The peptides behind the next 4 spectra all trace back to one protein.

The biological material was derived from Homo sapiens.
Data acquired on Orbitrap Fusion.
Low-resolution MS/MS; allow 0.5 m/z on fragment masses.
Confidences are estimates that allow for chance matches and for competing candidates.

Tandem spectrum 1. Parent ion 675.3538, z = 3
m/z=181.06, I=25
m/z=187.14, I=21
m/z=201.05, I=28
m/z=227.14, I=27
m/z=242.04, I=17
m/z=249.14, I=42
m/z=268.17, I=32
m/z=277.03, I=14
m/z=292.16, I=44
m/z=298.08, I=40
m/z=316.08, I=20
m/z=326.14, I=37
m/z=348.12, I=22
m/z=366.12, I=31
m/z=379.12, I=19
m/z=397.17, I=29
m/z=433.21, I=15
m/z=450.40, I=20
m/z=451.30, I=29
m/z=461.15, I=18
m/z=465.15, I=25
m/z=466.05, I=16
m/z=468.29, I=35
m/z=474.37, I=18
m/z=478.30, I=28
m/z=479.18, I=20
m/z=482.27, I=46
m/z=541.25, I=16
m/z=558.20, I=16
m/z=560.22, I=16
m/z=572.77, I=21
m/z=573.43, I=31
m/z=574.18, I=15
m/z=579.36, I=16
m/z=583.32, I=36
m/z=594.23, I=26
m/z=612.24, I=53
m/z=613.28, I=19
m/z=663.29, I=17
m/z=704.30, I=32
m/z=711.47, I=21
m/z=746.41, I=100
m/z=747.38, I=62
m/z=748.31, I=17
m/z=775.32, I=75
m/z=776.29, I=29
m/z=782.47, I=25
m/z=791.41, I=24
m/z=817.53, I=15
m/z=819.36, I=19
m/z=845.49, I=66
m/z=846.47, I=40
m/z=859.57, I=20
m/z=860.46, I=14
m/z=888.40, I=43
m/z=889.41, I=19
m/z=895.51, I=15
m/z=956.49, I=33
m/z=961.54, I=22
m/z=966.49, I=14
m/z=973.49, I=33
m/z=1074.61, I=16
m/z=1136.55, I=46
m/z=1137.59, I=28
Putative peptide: APEVSQYIYQVYDSILK[+8.0142] (99%)
Ions assigned: 268.17 = y2; 292.16 = y5(2+); 298.08 = b3; 379.12 = b4-18; 397.17 = b4; 451.30 = y4-17; 468.29 = y4; 583.32 = y5; 594.23 = b6-18; 612.24 = b6; 613.28 = b6 M+1; 746.41 = y6; 747.38 = y6 M+1; 775.32 = b7; 776.29 = b7 M+1; 845.49 = y7; 846.47 = y7 M+1; 888.40 = b8; 889.41 = b8 M+1; 973.49 = y8; 1136.55 = y9; 1137.59 = y9 M+1

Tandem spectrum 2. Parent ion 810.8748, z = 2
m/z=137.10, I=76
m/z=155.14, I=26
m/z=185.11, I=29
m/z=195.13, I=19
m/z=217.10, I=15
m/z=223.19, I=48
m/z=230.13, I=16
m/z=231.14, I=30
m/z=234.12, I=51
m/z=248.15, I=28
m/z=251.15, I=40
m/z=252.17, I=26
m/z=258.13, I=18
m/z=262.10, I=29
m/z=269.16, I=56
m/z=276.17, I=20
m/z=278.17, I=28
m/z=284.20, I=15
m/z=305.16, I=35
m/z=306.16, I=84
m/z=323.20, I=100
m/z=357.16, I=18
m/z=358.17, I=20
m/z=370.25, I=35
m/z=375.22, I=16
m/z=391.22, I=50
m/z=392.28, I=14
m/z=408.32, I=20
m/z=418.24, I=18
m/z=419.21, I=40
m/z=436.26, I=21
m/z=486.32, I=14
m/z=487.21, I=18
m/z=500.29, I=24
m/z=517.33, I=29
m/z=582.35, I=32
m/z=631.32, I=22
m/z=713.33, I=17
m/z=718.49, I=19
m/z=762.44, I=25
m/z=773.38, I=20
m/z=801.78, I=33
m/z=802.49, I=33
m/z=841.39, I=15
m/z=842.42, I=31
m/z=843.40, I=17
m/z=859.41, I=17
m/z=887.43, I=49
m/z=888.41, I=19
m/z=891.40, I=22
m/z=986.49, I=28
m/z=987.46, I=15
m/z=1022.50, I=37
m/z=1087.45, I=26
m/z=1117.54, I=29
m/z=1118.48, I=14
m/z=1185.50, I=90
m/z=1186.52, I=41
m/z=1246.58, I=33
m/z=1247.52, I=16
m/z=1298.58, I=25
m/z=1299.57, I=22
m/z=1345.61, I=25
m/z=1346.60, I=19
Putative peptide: QGHIYMEMNFTNK[+8.0142] (99%)
Ions assigned: 137.10 = y1-18; 155.14 = y1; 251.15 = y2-18; 269.16 = y2; 305.16 = b3-18; 306.16 = b3-17; 323.20 = b3; 370.25 = y3; 408.32 = a4; 418.24 = b4-18; 419.21 = b4-17; 436.26 = b4; 500.29 = y4-17; 517.33 = y4; 582.35 = b5-17; 631.32 = y5; 713.33 = b6-17; 718.49 = y11(2+); 762.44 = y6; 801.78 = p-18(2+); 841.39 = b7-18; 842.42 = b7-17; 843.40 = b7-17 M+1; 859.41 = b7; 891.40 = y7; 1022.50 = y8; 1087.45 = b9-17; 1185.50 = y9; 1186.52 = y9 M+1; 1298.58 = y10; 1299.57 = y10 M+1

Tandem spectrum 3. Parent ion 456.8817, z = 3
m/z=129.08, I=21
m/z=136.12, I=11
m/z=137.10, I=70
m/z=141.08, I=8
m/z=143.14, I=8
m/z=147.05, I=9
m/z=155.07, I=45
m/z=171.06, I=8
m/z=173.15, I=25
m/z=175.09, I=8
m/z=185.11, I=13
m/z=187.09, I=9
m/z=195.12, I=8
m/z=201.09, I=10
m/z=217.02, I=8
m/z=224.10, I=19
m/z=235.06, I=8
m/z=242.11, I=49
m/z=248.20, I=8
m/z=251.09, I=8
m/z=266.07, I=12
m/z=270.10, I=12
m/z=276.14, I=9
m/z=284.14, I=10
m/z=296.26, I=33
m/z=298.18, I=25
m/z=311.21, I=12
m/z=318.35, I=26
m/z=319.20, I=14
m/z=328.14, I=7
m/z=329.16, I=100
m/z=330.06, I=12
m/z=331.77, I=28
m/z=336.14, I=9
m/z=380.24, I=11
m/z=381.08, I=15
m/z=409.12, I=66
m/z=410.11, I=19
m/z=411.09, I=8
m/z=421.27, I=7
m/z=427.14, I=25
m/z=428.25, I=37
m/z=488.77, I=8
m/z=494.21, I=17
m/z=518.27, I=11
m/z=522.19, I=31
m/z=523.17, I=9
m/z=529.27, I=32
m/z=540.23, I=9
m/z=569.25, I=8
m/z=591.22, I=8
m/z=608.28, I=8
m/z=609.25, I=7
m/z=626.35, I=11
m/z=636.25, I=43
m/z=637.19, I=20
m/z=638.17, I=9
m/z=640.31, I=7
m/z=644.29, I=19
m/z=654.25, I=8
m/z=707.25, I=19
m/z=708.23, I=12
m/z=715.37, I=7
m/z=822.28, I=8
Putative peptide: EC[+57.0215]HLNADTVSSK[+8.0142] (99%)
Ions assigned: 137.10 = y1-18; 155.07 = y1; 224.10 = y2-18; 242.11 = y2; 329.16 = y3; 409.12 = b3-18; 410.11 = b3-18 M+1; 427.14 = b3; 428.25 = y4; 522.19 = b4-18; 523.17 = b4-18 M+1; 529.27 = y5; 540.23 = b4 or y10(2+); 636.25 = b5-18; 644.29 = y6; 654.25 = b5; 707.25 = b6-18; 715.37 = y7; 822.28 = b7-18

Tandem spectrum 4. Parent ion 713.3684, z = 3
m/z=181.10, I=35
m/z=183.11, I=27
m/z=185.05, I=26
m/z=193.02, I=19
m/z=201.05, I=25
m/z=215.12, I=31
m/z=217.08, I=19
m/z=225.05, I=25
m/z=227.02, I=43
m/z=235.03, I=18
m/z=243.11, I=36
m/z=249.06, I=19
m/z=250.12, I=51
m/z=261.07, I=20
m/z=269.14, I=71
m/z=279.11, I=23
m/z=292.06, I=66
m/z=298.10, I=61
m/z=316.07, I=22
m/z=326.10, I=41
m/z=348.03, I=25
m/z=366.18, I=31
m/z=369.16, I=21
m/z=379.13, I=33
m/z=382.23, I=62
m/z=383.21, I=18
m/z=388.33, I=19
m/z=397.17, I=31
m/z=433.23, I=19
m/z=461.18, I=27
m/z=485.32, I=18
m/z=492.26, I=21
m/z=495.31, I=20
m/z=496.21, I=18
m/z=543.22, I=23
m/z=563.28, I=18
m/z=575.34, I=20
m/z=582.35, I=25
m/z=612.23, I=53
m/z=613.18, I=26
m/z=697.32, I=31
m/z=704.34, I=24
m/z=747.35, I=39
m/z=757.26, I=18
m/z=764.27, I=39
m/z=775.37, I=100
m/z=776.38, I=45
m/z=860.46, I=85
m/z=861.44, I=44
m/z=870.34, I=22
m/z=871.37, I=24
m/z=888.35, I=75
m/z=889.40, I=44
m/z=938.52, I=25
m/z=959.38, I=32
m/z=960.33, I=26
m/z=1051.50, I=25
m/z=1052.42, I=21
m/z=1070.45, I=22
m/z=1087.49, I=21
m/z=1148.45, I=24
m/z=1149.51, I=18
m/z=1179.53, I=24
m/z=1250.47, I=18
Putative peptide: APEVSQYIYQVYDSILK[+8.0142]N (99%)
Ions assigned: 269.14 = y2; 298.10 = b3; 369.16 = a4; 379.13 = b4-18; 382.23 = y3; 383.21 = y3 M+1; 388.33 = b7(2+); 397.17 = b4; 495.31 = y4; 582.35 = y5; 612.23 = b6; 613.18 = b6 M+1; 697.32 = y6; 757.26 = b7-18; 764.27 = y12(2+); 775.37 = b7; 776.38 = b7 M+1; 860.46 = y7; 861.44 = y7 M+1; 871.37 = y14(2+) or b8-17; 888.35 = b8; 889.40 = b8 M+1; 959.38 = y8; 1051.50 = b9; 1052.42 = b9 M+1; 1087.49 = y9; 1179.53 = b10; 1250.47 = y10

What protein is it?
AP-2 complex subunit beta (AP2B1, P63010).

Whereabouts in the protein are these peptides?
QGHIYMEMNFTNK (733-745), ECHLNADTVSSK (856-867), APEVSQYIYQVYDSILK (920-936), APEVSQYIYQVYDSILKN (920-937).

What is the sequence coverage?
43/937 residues (5%).